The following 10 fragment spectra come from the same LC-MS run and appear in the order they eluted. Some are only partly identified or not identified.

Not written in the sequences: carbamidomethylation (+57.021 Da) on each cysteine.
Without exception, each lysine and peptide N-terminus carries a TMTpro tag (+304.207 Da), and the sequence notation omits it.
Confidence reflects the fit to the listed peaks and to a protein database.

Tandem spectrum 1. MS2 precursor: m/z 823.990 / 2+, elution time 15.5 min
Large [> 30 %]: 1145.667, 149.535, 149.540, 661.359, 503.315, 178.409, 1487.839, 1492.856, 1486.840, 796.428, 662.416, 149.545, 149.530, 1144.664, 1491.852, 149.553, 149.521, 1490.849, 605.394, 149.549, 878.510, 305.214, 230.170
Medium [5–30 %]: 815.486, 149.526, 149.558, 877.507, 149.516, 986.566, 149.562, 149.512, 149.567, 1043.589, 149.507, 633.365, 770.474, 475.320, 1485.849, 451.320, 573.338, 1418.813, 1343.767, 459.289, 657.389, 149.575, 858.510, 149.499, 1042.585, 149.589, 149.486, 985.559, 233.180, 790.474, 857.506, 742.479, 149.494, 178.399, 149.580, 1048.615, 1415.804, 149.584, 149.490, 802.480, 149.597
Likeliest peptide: PTPGLSQGPGK
How sure: almost certain, 99%
Molecular formula: C61[13C]14H125N15[15N]4O21; Stretches of unproven order: P1-T2, P3-G4, P9-G10
Fragment ions: {"y1+ +K": 451.320, "y3+ +PG": 605.394, "y4+ +G": 662.416, "y5+ +Q": 790.474, "y6+ +S": 877.507, "y9+ +PGL": 1144.664, "b2+ +PT": 503.315, "b4+ +PG": 657.389, "b5+ +L": 770.474, "b6+ +S": 857.506, "b7+ +Q": 985.559, "b8+ +G": 1042.585, "a2+": 475.320, "a5+": 742.479, "tag ion": 305.214}

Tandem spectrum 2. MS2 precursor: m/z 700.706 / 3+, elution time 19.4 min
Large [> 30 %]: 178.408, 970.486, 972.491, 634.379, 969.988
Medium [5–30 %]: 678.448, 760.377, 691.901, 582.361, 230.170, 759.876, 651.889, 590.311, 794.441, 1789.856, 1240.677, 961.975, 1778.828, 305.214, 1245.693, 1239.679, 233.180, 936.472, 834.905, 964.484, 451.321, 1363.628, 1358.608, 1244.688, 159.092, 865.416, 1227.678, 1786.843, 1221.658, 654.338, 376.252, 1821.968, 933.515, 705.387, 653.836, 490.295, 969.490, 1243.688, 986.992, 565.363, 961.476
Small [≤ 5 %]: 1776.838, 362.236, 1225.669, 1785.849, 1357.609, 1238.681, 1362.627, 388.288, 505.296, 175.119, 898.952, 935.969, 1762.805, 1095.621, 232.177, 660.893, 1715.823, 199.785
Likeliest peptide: GQTNCWVRPDMK
How sure: highly likely, 85%
Molecular formula: C78[13C]14H148N22[15N]4O25S2; Stretches of unproven order: T3-N4, W6-R8, P9-D10
Fragment ions: {"y1+ +K": 451.321, "y2+ +M": 582.361, "y4+ +PD": 794.441, "b1+ +G": 362.236, "b2+ +Q": 490.295, "b4+ +TN": 705.387, "b5+ +C": 865.416, "b8++ +WVR": 653.836, "b10++ +PD": 759.876, "y5-NH3+": 933.515, "immonium W": 159.092, "tag ion": 305.214, "b8++ iso1": 654.338, "b10++ iso1": 760.377}

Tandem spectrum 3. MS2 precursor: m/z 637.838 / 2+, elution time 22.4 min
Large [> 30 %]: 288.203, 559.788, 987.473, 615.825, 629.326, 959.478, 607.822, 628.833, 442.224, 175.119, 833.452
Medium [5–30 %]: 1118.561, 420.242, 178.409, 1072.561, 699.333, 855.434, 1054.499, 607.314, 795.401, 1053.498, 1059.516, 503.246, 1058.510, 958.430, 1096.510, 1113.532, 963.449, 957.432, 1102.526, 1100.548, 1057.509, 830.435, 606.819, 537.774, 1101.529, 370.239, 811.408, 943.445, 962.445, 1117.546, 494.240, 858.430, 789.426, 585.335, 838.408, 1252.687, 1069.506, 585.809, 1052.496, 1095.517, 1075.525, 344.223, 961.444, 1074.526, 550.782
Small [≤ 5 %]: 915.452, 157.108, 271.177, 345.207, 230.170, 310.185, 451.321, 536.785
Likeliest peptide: DFTPAELR and a sodium ion in place of a proton (+21.982 Da), position not fixed by the fragments
How sure: highly likely, 90%
Fragment ions: {"y1+ +R": 175.119, "y2+ +L": 288.203, "y5+ +PAE": 585.335, "y7+ +FT": 833.452, "b1+ +D(na)": 442.224, "b5+": 858.430, "b6+ +E": 987.473, "b7+ +L": 1100.548, "y1-H2O+": 157.108, "y2-NH3+": 271.177, "a5+": 830.435, "a6+": 959.478, "a7+": 1072.561, "prec-H2O++": 628.833, "prec-NH3++": 629.326}

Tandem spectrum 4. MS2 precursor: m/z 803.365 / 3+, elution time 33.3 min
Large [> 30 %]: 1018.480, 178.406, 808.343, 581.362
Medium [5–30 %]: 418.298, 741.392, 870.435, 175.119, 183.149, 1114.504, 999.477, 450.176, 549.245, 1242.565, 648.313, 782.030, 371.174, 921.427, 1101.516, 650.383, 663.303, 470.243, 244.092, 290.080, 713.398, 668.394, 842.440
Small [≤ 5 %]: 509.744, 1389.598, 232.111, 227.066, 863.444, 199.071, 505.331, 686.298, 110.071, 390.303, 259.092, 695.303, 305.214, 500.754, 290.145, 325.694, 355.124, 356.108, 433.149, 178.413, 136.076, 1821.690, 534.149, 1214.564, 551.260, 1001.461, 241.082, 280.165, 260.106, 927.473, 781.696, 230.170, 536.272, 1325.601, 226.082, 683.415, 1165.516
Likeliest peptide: LYCEEDQM(ox)PICVVCDR at M+1
How sure: almost certain, 99%
Molecular formula: C93[13C]7H160N24[15N]2O34S4; Stretches of unproven order: none
Fragment ions: {"y1+ +R": 175.119, "y2+ +D": 290.145, "y3+ +C": 450.176, "y4+ +V": 549.245, "y5+ +V": 648.313, "y6+ +C": 808.343, "y7+ +I": 921.427, "y8+ +P": 1018.480, "y8++": 509.744, "y9+ +M(ox)": 1165.516, "b1+ +L": 418.298, "b2+ +Y": 581.362, "b3+ +C": 741.392, "b4+ +E": 870.435, "b5+ +E": 999.477, "b6+ +D": 1114.504, "b7+ +Q": 1242.565, "b8+ +M(ox)": 1389.598, "y3-NH3+": 433.149, "y8-NH3+": 1001.461, "y9-CH4SO+": 1101.516, "b8-CH4SO+": 1325.601, "a1+": 390.303, "a3+": 713.398, "a4+": 842.440, "a7+": 1214.564, "prec-CH4SO+++": 781.696, "int(CV-CO)": 232.111, "int(EE-H2O)": 241.082, "int(DQ)": 244.092, "int(EE)": 259.092, "int(CV)": 260.106, "int(CE)": 290.080, "int(PIC)": 371.174, "int(PICV)": 470.243, "int(CEED)": 534.149, "immonium Y": 136.076, "tag ion": 305.214, "prec-CH4SO+++ iso1": 782.030}

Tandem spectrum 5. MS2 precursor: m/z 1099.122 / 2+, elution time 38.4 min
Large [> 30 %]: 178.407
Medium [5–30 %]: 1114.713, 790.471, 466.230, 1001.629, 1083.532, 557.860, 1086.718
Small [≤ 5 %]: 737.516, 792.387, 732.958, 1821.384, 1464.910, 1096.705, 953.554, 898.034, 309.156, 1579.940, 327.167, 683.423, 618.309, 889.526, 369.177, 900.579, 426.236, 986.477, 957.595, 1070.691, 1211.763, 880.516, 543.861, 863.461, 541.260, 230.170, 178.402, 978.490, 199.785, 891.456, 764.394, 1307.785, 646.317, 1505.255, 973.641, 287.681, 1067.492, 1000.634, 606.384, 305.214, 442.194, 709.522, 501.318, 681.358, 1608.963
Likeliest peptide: KYTLPPGVDPTQVSS
How sure: almost certain, 99%
Molecular formula: C87[13C]14H163N19[15N]4O30; Stretches of unproven order: P6-G7, P10-T11, V13-S15
Fragment ions: {"y6+": 618.309, "y10+": 986.477, "y11+ +P": 1083.532, "b1+ +K": 737.516, "b2+ +Y": 900.579, "b3+ +T": 1001.629, "b4+ +L": 1114.713, "b5+ +P": 1211.763, "b7++ +PG": 683.423, "b8+ +V": 1464.910, "b8++": 732.958, "b9+ +D": 1579.940, "b9++": 790.471, "b11++ +PT": 889.526, "b12++ +Q": 953.554, "b4-H2O+": 1096.705, "b11-H2O++": 880.516, "a1+": 709.522, "a3+": 973.641, "a4+": 1086.718, "int(PTQ-H2O)": 309.156, "int(PTQ)": 327.167, "int(PGVD)": 369.177, "int(PTQV)": 426.236, "int(DPTQ)": 442.194, "int(PPGVD)": 466.230, "tag ion": 305.214}

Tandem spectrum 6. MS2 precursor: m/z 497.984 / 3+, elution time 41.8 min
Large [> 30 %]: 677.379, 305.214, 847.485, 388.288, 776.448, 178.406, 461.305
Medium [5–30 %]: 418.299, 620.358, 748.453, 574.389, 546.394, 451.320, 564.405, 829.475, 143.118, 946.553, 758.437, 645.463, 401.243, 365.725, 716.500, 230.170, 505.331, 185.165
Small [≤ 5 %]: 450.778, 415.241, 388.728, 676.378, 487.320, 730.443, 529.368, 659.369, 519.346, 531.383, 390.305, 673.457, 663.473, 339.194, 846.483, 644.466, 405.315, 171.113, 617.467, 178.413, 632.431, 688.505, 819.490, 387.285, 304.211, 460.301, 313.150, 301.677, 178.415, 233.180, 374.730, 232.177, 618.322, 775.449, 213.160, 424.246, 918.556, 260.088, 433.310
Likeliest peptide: no peptide assigned

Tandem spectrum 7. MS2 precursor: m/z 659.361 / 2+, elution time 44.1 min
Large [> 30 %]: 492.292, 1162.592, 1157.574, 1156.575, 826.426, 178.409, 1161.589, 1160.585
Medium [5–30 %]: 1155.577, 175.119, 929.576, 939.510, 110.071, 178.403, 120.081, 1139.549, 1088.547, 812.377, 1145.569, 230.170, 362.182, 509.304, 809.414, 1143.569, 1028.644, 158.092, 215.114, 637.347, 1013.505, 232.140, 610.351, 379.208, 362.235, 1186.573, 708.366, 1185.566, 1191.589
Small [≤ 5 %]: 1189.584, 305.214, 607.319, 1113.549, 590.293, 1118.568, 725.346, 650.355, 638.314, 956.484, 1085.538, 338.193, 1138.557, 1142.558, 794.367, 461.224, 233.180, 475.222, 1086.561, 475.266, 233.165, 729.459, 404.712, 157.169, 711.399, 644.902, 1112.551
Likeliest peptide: GFTTDLFGR
How sure: almost certain, 99%
Molecular formula: C54[13C]7H93N13[15N]2O17; Stretches of unproven order: none
Fragment ions: {"y1+ +R": 175.119, "y2+ +G": 232.140, "y3+ +F": 379.208, "y4+ +L": 492.292, "y5+ +D": 607.319, "y6+ +T": 708.366, "y7+ +T": 809.414, "y8+ +F": 956.484, "b1+ +G": 362.235, "b2+ +F": 509.304, "b3+ +T": 610.351, "b4+ +T": 711.399, "b5+ +D": 826.426, "b6+ +L": 939.510, "y1-NH3+": 158.092, "y2-NH3+": 215.114, "y3-NH3+": 362.182, "y4-NH3+": 475.266, "y5-NH3+": 590.293, "prec-H2O++": 650.355, "immonium F": 120.081, "tag ion": 305.214}

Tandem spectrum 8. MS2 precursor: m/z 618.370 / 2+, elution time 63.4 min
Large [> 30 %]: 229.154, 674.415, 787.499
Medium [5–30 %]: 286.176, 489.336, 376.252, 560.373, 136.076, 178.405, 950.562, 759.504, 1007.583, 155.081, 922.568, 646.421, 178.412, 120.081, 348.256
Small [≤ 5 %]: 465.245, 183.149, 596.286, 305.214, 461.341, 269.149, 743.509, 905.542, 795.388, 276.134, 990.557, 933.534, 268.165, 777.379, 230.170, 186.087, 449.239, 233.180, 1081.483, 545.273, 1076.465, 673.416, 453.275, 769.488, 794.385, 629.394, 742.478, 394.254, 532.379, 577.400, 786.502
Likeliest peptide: AIANLYGPL
How sure: almost certain, 99%
Molecular formula: C52[13C]7H95N11[15N]2O15; Stretches of unproven order: P8-L9
Fragment ions: {"y2+ +PL": 229.154, "y3+ +G": 286.176, "y4+ +Y": 449.239, "b1+ +A": 376.252, "b2+ +I": 489.336, "b3+ +A": 560.373, "b4+ +N": 674.415, "b5+ +L": 787.499, "b6+ +Y": 950.562, "b7+ +G": 1007.583, "y3-H2O+": 268.165, "b5-H2O+": 769.488, "b6-NH3+": 933.534, "b7-NH3+": 990.557, "a1+": 348.256, "a2+": 461.341, "a3+": 532.379, "a4+": 646.421, "a5+": 759.504, "a6+": 922.568, "int(GP)": 155.081, "int(AN)": 186.087, "immonium Y": 136.076, "tag ion": 305.214}

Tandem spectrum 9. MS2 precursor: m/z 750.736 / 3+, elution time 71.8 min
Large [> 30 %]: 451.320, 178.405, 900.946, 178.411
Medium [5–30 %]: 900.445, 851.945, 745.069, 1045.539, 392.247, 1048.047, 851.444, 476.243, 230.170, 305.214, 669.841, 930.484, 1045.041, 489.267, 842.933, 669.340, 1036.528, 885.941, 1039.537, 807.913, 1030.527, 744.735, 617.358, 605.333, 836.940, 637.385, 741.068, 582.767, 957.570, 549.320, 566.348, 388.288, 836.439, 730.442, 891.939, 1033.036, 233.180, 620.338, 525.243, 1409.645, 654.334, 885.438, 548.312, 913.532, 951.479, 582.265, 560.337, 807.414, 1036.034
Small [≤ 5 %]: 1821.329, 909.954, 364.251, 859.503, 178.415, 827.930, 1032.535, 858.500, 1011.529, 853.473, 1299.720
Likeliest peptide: unassigned

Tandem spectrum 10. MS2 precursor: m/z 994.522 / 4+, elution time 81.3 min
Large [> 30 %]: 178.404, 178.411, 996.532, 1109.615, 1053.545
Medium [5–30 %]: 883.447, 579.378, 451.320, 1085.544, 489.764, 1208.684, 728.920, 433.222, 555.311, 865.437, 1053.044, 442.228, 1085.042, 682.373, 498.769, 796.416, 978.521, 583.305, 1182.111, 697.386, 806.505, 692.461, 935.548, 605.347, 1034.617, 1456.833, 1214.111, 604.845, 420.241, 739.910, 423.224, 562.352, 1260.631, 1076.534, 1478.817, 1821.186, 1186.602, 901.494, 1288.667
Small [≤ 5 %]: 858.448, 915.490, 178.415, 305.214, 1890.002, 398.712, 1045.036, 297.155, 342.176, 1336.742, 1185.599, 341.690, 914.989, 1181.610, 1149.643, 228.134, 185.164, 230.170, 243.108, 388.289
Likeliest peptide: DYVNSLLVQGGVGSLPGTSNSM(ox)PPLDVENIQK with a sodium ion in place of a proton (+21.982 Da) (unlocalised)
How sure: more likely than not, 70%
Other possibilities: DYVNSLLVQGGVGSLP(ox)GTSNSMPPLDVENIQK + a sodium ion in place of a proton (+21.982 Da) (site open), less likely, 20%
Fragment ions for the leading candidate: {"y1+ +K": 451.320, "y2+ +Q": 579.378, "y3+ +I": 692.461, "y4+ +N": 806.505, "y5+ +E": 935.548, "y6+ +V": 1034.617, "y10+": 1478.817, "y10++": 739.910, "y17++": 1085.042, "b1+ +D": 420.241, "b2+ +Y": 583.305, "b3+ +V": 682.373, "b4+ +N": 796.416, "b5+ +S": 883.447, "b6+ +L": 996.532, "b7+ +L": 1109.615, "b8+ +V": 1208.684, "b9+ +Q": 1336.742, "y2-NH3+": 562.352, "y17-CH4SO++": 1053.044, "y17-NH3++": 1076.534, "b5-H2O+": 865.437, "b6-H2O+": 978.521, "a2+": 555.311, "int(VQ)": 228.134, "int(QGG)": 243.108, "int(VQGG)": 342.176, "tag ion": 305.214, "y17-CH4SO++ iso1": 1053.545, "y17++ iso1": 1085.544}

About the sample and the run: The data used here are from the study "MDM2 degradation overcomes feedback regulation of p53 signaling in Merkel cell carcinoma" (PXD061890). Origin (species): Homo sapiens. The proteins underwent trypsin digestion. MS2 spectra: HCD, acquired on Orbitrap Fusion Lumos.